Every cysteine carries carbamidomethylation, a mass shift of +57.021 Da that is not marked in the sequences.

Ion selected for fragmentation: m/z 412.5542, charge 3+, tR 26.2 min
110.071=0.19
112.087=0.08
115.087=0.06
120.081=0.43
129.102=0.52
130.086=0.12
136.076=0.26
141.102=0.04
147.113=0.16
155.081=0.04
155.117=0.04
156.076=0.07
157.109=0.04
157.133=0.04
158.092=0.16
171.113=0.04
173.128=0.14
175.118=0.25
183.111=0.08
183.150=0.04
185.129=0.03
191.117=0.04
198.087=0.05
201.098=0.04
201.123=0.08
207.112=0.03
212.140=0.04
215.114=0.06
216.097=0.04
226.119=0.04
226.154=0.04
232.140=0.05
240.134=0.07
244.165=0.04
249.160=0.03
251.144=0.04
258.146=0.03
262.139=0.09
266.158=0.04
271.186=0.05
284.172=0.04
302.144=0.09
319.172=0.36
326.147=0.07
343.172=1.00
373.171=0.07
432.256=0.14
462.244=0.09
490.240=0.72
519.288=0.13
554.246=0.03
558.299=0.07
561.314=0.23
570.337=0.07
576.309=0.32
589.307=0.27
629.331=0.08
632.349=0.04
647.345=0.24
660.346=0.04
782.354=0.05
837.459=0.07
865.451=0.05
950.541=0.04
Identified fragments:
175.12 y1 +R
232.14 y2 +G
319.17 y3 +S
432.26 y4 +L
519.29 y5 +S
576.31 y6 +G
647.35 y7 +A
343.17 b3 +RAD
490.24 b4 +F
589.31 b5 +V
660.35 b6 +A
157.11 y1-18
158.09 y1-17
215.11 y2-17
302.14 y3-17
251.14 y5-18(2+)
558.30 y6-18
629.33 y7-18
326.15 b3-17
462.24 a4
561.31 a5
632.35 a6
171.11 int. VA
173.13 int. SL-28
183.11 int. SL-18
198.09 int. AGS-18
201.12 int. SL
216.10 int. AGS
240.13 int. GSL-18
258.15 int. GSL
112.09 Imm-R-17
120.08 Imm-F
Top hit: RADFVAGSLSGR
Assignment confidence: 99%
PTMs: none; Monoisotopic mass: 1234.6418 Da; Precursor error: -0.9 ppm; Observed mass: 1234.641 Da; Order not fixed by the main ion series: R1-D3

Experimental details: Conditions of this sample: run type: standard. Acquired with HCD fragmentation. Source: synthetic peptides.